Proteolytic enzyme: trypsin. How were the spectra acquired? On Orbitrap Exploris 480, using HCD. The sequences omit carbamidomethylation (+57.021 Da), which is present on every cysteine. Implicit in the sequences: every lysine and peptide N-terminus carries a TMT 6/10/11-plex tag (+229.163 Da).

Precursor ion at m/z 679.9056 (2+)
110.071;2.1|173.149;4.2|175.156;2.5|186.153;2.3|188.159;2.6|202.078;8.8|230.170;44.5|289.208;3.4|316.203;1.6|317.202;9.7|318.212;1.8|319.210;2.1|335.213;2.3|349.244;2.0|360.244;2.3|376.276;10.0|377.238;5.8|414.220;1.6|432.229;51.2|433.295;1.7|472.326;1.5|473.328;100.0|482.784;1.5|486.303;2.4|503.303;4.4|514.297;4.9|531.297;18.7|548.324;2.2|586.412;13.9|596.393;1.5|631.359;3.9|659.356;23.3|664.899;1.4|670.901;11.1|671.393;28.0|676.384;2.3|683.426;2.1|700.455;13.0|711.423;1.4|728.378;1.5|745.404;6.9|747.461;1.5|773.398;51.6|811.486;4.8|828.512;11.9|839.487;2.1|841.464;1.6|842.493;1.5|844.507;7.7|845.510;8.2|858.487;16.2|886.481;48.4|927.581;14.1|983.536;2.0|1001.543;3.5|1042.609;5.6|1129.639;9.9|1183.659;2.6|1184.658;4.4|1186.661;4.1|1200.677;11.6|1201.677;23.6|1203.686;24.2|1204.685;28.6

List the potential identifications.
SDVQNLPK
Certainty: very strong, 99%

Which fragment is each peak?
[(230.170, "intact tag"), (289.208, "a1"), (317.202, "b1"), (376.276, "y1"), (414.220, "b2-H2O"), (432.229, "b2"), (473.328, "y2"), (503.303, "a3"), (531.297, "b3"), (586.412, "y3"), (631.359, "a4"), (659.356, "b4"), (670.901, "parent-H2O++"), (671.393, "parent-NH3++"), (683.426, "y4-NH3"), (700.455, "y4"), (745.404, "a5"), (773.398, "b5"), (811.486, "y5-NH3"), (828.512, "y5"), (858.487, "a6"), (886.481, "b6"), (927.581, "y6"), (983.536, "b7"), (1042.609, "y7")]

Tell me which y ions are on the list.
y1, y2, y3, y4, y5, y6 and y7.

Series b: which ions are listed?
b1, b2, b3, b4, b5, b6 and b7.

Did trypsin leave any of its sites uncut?
The peptide contains none.

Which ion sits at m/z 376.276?
The peak at m/z 376.276 is y1: the last residue (K), charge 1+.